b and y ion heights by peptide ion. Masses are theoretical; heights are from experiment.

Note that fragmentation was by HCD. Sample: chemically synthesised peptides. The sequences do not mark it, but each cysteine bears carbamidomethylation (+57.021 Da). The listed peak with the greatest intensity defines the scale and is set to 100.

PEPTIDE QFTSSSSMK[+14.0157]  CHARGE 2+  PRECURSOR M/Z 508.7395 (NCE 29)
161.128: 8 "y1"
276.134: 8 "b2"
292.169: 7 "y2"
371.176: 8 "y7++"
379.201: 8 "y3"
466.233: 23 "y4"
553.265: 59 "y5"
640.297: 73 "y6"
741.345: 100 "y7"
888.413: 13 "y8"

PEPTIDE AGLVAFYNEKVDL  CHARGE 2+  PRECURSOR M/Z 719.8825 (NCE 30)
129.066: 3 "b2"
132.102: 6 "y1"
242.150: 100 "b3"
247.129: 22 "y2"
341.218: 32 "b4"
412.255: 19 "b5"
474.292: 19 "y4"
559.324: 7 "b6"
603.335: 10 "y5"
717.378: 18 "y6"
880.441: 34 "y7"
965.473: 4 "b9"
1027.510: 37 "y8"
1093.568: 3 "b10"
1098.547: 51 "y9"
1192.636: 9 "b11"
1197.615: 14 "y10"

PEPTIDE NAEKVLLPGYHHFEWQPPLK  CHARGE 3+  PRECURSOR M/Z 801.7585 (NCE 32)
147.113: 18 "y1"
186.087: 32 "b2"
260.197: 8 "y2"
315.130: 28 "b3"
357.250: 10 "y3"
443.225: 7 "b4"
454.302: 100 "y4"
542.293: 21 "b5"
591.309: 28 "y9++"
655.377: 17 "b6"
659.838: 8 "y10++"
768.461: 26 "b7"
769.881: 6 "y12++"
818.407: 100 "y13++"
874.949: 22 "y14++"
897.483: 15 "y7"
911.457: 7 "b15++"
931.491: 26 "y15++"
981.025: 28 "y16++"
1044.551: 24 "y8"
1045.073: 14 "y17++"
1085.599: 8 "b10"
1181.610: 18 "y9"
1222.658: 7 "b11"
1318.669: 7 "y10"
1635.807: 14 "y13"

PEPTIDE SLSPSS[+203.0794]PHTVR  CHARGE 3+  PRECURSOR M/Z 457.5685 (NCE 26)
175.119: 6 "y1"
201.123: 100 "b2"
288.155: 37 "b3"
375.235: 5 "y3"
450.233: 7 "y6++"
542.275: 14 "y8++"
585.791: 7 "y9++"
609.347: 29 "y5"

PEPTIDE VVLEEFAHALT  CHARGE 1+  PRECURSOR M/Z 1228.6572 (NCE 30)
199.144: 5 "b2"
312.228: 6 "b3"
441.246: 47 "y4"
512.283: 14 "y5"
570.313: 11 "b5"
659.351: 14 "y6"
717.382: 15 "b6"
788.419: 33 "b7"
925.478: 81 "b8"
996.515: 100 "b9"
1109.599: 47 "b10"

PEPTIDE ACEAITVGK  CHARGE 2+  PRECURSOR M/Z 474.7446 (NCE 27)
147.113: 3 "y1"
204.134: 25 "y2"
232.075: 67 "b2"
303.203: 14 "y3"
361.118: 19 "b3"
404.250: 32 "y4"
432.155: 10 "b4"
439.226: 55 "y8++"
517.334: 19 "y5"
545.239: 2 "b5"
588.372: 48 "y6"
717.414: 100 "y7"
877.445: 5 "y8"

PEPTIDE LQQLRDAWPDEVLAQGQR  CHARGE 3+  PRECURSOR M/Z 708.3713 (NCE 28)
175.119: 7 "y1"
242.150: 14 "b2"
303.178: 2 "y2"
336.693: 2 "y6++"
360.199: 16 "y3"
370.208: 3 "b3"
488.258: 24 "y4"
506.272: 8 "b8++"
554.799: 5 "b9++"
556.788: 33 "y10++"
559.295: 63 "y5"
612.312: 3 "b10++"
639.394: 2 "b5"
649.828: 4 "y11++"
672.379: 72 "y6"
676.833: 17 "b11++"
726.367: 8 "b12++"
754.421: 5 "b6"
771.447: 23 "y7"
818.428: 1 "b14++"
820.911: 4 "y14++"
825.458: 33 "b7"
877.453: 6 "y15++"
900.490: 21 "y8"
941.482: 29 "y16++"
1005.511: 2 "y17++"
1011.537: 100 "b8"
1015.517: 20 "y9"
1112.569: 46 "y10"
1223.617: 5 "b10"
1352.659: 9 "b11"
1451.728: 4 "b12"